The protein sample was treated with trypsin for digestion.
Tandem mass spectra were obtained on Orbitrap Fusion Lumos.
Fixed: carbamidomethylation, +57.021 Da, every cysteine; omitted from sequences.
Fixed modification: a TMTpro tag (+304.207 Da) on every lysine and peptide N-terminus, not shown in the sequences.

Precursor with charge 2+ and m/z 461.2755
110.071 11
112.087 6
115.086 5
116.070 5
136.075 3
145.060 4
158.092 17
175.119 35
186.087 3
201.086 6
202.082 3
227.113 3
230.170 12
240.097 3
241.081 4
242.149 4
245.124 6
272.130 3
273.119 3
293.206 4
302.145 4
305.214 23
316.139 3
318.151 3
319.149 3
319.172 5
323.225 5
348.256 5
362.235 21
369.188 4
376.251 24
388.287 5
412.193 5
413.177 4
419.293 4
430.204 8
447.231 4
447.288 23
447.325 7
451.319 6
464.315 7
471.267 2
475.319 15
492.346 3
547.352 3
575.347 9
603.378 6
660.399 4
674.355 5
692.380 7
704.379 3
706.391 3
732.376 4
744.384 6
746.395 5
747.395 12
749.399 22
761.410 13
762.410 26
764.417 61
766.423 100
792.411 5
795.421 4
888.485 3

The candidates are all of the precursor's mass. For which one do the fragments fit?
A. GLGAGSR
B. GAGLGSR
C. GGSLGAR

GLGAGSR, candidate A.

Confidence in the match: probable
Fragment annotation:
ion	m/z
y(1)	175.119
y(3)	319.172
y(5)	447.231
b(1)	362.235
b(2)	475.319
b(4)	603.378
b(5)	660.399
y(1)-NH3	158.092
y(2)-NH3	245.124
y(3)-NH3	302.145
y(5)-NH3	430.204
a(2)	447.325
int. GAG	186.087
int. LGA	242.149
int. GAGS	273.119
imm R-NH3	112.087
cleaved tag	305.214